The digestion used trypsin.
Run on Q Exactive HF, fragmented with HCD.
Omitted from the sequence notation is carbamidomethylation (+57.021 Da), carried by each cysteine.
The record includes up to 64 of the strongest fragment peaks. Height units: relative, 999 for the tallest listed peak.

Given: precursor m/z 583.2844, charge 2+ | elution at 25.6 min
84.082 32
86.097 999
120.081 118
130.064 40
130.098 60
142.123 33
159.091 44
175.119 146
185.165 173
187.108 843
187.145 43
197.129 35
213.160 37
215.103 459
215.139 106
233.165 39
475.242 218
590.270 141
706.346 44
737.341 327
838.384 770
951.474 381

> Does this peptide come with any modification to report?
Negative.

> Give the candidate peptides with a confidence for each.
* DVITFDNWR (prob. 99%)

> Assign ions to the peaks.
m/z 175.119: y1 +R
m/z 475.242: y3 +NW
m/z 590.270: y4 +D
m/z 737.341: y5 +F
m/z 838.384: y6 +T
m/z 951.474: y7 +I
m/z 215.103: b2 +DV
m/z 187.108: a2
m/z 185.165: internal VI-CO
m/z 187.145: internal IT-CO
m/z 197.129: internal IT-H2O
m/z 213.160: internal VI
m/z 215.139: internal IT
m/z 86.097: L/I immonium
m/z 120.081: F immonium
m/z 159.091: W immonium

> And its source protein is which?
Gamma-butyrobetaine dioxygenase (BBOX1, O75936), residues 336 to 344.

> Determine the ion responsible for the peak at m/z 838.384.
That's y6 at m/z 838.384, in other words the last 6 residues (TFDNWR), charge 1+.